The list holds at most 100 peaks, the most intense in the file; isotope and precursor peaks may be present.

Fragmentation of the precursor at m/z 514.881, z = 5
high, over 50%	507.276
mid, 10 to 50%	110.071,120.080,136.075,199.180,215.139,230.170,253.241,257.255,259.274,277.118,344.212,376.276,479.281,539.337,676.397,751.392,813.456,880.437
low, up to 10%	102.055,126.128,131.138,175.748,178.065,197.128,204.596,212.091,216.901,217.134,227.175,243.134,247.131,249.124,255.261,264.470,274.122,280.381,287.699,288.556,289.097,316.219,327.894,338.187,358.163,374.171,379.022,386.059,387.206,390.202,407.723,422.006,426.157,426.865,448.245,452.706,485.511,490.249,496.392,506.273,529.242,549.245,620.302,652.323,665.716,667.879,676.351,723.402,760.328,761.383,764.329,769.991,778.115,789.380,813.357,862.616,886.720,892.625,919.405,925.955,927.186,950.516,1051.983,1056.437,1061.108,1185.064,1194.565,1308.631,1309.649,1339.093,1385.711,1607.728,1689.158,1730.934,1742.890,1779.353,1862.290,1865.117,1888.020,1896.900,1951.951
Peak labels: 376.276: y1 | 539.337: y2 | 676.397: y3 | 813.456: y4 | 950.516: y5 | 676.351: y8^2 | 344.212: b1 | 507.276: b2 | 751.392: b4 | 880.437: b5 | 490.249: b2-NH3 | 316.219: a1 | 479.281: a2 | 723.402: a4 | 199.180: int II-CO | 215.139: int EI-CO | 227.175: int II | 243.134: int EI | 249.124: int FE-CO | 274.122: int LC(cam) | 277.118: int FE | 289.097: int C(cam)Q | 374.171: int PFE | 387.206: int ILC(cam) | 390.202: int FEI | 426.157: int C(cam)QH | 102.055: immonium E | 110.071: immonium H | 120.080: immonium F | 136.075: immonium Y | 230.170: whole tag | 126.128: reporter | 131.138: reporter
Possible sequences: {"(tmt)-NYPFEIIILC(cam)QHHHYK(tmt)": 0.99}
Chemical formula: C115[13C]8H182N28[15N]2O28S
Calculated monoisotopic mass: 2569.3670 Da
Explained intensity: 69%
Bonds covered: 10 of 15
Protein's organism: Mytilus galloprovincialis
Measured neutral mass: 2569.369 Da

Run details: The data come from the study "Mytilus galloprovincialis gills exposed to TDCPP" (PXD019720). The analysed material came from Mytilus galloprovincialis. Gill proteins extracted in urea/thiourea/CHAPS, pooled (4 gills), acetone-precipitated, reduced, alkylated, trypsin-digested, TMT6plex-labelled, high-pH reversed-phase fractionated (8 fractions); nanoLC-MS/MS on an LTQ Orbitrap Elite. Recorded for this sample: run type: fraction series; material: gills; mixed conditions: control, solvent control (acetone) and TDCPP 10 µg/L at 7 and 28 days; extract: high pH reversed-phase peptide fraction; fraction: fraction 7. Cleaved with trypsin. Acquisition was done on LTQ Orbitrap Elite.